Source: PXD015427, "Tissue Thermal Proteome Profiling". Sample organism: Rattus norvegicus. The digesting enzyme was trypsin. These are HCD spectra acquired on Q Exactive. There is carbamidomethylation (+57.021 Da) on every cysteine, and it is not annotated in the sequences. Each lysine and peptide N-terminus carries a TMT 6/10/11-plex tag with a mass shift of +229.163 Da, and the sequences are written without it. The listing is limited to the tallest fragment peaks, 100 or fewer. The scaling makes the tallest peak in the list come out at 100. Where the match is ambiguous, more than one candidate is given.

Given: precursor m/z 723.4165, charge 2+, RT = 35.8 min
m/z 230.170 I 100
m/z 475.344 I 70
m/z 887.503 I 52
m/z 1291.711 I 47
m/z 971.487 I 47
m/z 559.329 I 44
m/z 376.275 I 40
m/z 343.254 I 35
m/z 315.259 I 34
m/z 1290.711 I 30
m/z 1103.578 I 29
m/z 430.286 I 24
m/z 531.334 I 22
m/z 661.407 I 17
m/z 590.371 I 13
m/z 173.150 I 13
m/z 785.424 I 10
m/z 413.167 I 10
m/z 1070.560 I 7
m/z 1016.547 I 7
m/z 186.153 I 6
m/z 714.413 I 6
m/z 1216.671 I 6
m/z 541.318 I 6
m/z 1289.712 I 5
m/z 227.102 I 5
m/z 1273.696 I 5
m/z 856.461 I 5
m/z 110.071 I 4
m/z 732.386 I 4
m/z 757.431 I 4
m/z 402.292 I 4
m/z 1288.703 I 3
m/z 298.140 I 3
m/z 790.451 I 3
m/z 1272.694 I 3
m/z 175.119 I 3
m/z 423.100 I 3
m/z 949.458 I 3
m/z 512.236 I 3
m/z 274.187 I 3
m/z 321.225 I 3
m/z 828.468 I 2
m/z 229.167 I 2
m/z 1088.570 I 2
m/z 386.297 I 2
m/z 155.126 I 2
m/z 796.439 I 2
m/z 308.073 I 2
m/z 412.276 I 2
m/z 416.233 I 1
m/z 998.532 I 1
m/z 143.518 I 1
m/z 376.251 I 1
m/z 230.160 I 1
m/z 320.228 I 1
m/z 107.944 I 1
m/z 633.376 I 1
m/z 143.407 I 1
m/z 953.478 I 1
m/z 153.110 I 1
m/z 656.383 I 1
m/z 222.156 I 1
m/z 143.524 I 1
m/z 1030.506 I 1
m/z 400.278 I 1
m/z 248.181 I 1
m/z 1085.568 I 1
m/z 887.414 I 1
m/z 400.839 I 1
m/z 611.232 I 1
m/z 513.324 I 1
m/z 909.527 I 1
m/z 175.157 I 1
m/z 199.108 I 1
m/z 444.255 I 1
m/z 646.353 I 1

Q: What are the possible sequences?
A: ISEPEADVK (0.99)

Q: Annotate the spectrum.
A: int. EP-28 at 199.108, int. EP at 227.102, cleaved tag at 230.170, int. PEA at 298.140, a1 at 315.259, b1 at 343.254, y1 at 376.275, a2 at 402.292, b2-18 at 412.276, int. PEAD at 413.167, b2 at 430.286, y6^2 at 444.255, y2 at 475.344, int. PEADV at 512.236, a3 at 531.334, b3-18 at 541.318, b3 at 559.329, y3 at 590.371, b4 at 656.383, y4 at 661.407, parent-18^2 at 714.413, a5 at 757.431, b5 at 785.424, y5 at 790.451, a6 at 828.468, b6 at 856.461, y6 at 887.503, b7-18 at 953.478, b7 at 971.487, y7-18 at 998.532, y7 at 1016.547, b8 at 1070.560, y8-18 at 1085.568, y8 at 1103.578

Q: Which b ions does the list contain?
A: b1, b2, b3, b4, b5, b6, b7 and b8.

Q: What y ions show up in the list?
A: y1, y2, y3, y4, y5, y6, y7 and y8.